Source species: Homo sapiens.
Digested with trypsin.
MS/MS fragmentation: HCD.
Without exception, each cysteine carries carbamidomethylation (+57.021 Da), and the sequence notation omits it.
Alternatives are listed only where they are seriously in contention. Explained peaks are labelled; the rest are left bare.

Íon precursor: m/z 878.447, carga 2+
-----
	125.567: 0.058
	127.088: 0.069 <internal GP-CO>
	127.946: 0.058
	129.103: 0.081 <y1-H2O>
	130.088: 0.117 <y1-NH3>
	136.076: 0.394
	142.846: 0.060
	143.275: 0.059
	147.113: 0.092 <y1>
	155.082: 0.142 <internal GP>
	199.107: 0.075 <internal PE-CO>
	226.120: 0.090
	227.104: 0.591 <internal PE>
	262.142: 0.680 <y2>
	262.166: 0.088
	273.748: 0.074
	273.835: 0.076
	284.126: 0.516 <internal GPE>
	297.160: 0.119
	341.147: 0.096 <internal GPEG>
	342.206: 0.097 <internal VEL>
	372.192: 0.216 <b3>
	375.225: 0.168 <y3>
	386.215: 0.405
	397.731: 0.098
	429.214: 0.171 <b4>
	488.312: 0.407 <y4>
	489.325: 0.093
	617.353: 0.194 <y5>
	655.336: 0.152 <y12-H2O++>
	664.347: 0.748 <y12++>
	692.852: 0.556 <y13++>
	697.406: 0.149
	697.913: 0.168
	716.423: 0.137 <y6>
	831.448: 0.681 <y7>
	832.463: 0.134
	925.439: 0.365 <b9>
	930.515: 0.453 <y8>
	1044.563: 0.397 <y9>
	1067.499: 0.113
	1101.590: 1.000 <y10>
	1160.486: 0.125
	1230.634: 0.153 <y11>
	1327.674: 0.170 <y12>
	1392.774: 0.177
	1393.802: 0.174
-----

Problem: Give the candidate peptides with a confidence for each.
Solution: [-17.0265]-QFLGPEGNVDVELIDK
Match confidence: 0.99

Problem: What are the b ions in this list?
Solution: b3, b4 and b9.

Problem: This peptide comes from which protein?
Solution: Caspase recruitment domain-containing protein 8 (CARD8, Q9Y2G2), residues 160 to 175.

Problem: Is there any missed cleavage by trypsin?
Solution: None present.